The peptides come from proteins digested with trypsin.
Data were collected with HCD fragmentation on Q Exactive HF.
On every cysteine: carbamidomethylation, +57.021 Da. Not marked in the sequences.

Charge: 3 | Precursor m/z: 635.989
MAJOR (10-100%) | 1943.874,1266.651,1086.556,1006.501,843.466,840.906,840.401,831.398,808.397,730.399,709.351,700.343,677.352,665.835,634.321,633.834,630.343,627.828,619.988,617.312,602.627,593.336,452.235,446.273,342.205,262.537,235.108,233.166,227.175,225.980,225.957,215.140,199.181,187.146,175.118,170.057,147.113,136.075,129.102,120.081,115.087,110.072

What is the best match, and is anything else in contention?
1. ILDFSPM[+15.9949]DQIHFASLR	0.99

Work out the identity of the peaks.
{"imm H": 110.072, "imm F": 120.081, "y1": 175.118, "a2": 199.181, "b2": 227.175, "int. FS": 235.108, "b3": 342.205, "y4": 446.273, "y5": 593.336, "y10(2+)": 617.312, "y11-64(2+)": 633.834, "y11(2+)": 665.835, "y12-64(2+)": 677.352, "y12-18(2+)": 700.343, "y12(2+)": 709.351, "y6": 730.399, "y14-64(2+)": 808.397, "y14-18(2+)": 831.398, "y14(2+)": 840.401, "y14(2+)+i": 840.906, "y9": 1086.556}